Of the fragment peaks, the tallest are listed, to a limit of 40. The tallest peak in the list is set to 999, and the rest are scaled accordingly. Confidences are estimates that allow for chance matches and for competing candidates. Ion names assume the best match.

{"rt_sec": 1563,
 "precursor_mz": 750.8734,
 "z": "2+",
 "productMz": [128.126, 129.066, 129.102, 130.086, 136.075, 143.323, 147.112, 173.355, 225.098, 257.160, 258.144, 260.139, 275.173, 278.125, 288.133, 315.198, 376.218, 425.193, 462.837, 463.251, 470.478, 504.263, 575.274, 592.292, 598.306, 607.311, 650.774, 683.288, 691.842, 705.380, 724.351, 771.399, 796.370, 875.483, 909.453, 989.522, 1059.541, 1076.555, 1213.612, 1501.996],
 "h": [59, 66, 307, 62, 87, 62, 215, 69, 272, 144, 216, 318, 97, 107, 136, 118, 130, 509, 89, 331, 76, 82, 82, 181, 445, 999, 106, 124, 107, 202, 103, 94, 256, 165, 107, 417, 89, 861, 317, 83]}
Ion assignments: y11^2 at 607.311, y10 at 1076.555, b3 at 425.193, y11-H2O^2 at 598.306, y9 at 989.522, y4 at 463.251, a2 at 260.139, y11 at 1213.612, y1-H2O at 129.102, internal-HS at 225.098, b7 at 796.370, y2-NH3 at 258.144, y1 at 147.112, y6 at 705.380, y5 at 592.292, y8 at 875.483, y2-H2O at 257.160, b2 at 288.133, y3 at 376.218, b6 at 683.288, y12-NH3^2 at 691.842, b8 at 909.453, y2 at 275.173, y10-NH3 at 1059.541, y1-NH3 at 130.086
Proposed peptide: TWHSNGIIESTQK (0.99)
Modified residues: none | Elemental formula: C65H101N19O22 | Calculated mass: 1499.7369 Da | From protein: MORN repeat protein (Fjoh_0610, A5FMC4) | Organism: Flavobacterium johnsoniae | Order not fixed by the main ion series: T1-W2

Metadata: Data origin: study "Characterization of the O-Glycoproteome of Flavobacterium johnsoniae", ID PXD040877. In terms of species, the sample is from Flavobacterium johnsoniae UW101. Experimental condition: strain: UW101; extract: SDS-PAGE gel bands, trypsin digest. Digest: trypsin. The instrument used was Orbitrap Fusion Lumos.